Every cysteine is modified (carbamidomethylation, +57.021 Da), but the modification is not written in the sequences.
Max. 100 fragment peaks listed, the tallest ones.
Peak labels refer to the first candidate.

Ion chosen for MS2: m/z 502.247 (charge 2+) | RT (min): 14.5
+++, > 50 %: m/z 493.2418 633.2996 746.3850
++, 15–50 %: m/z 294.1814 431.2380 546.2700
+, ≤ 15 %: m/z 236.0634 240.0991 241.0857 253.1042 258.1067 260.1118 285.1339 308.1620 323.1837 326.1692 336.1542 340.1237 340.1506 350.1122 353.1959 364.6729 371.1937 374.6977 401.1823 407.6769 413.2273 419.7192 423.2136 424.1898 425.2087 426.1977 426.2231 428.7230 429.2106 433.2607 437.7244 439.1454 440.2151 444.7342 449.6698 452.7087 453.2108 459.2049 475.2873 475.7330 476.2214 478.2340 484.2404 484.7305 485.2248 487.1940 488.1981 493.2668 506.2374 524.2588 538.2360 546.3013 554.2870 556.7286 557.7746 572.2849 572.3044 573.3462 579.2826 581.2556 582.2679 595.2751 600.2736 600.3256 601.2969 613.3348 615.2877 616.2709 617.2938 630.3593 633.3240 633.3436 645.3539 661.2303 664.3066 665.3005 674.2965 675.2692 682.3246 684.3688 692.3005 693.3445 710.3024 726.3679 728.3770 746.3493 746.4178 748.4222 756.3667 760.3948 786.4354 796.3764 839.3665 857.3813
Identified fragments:
y2 +FK	294.1814
y3 +H	431.2380
y4 +D	546.2700
y5 +S	633.2996
y6 +L	746.3850
y7^2 +Q	437.7244
b2 +EQ	258.1067
b3 +L	371.1937
b6 +SDH	710.3024
b7 +F	857.3813
y3-18	413.2273
y5-18	615.2877
y5-17	616.2709
y6-18	728.3770
y7-18^2	428.7230
y7-17^2	429.2106
b2-18	240.0991
b2-17	241.0857
b4-18	440.2151
b6-18	692.3005
b7-18	839.3665
precursor-18^2	493.2418
internal HF	285.1339
internal SDH	340.1237
internal LSDH	453.2108
internal SDHF	487.1940
Peptide: EQLSDHFK - very high
Modifications: none | Calculated monoisotopic mass: 1002.4771 Da | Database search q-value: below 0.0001 | From protein: Annexin A10 (ANXA10, Q9UJ72) | Position in protein: 73-80 | Species: Homo sapiens

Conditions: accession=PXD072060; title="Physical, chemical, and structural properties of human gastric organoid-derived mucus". The study covers Homo sapiens and Sus scrofa domesticus. Proteins were cut into peptides with trypsin. Spectrometer: Bruker Daltonics timsTOF series.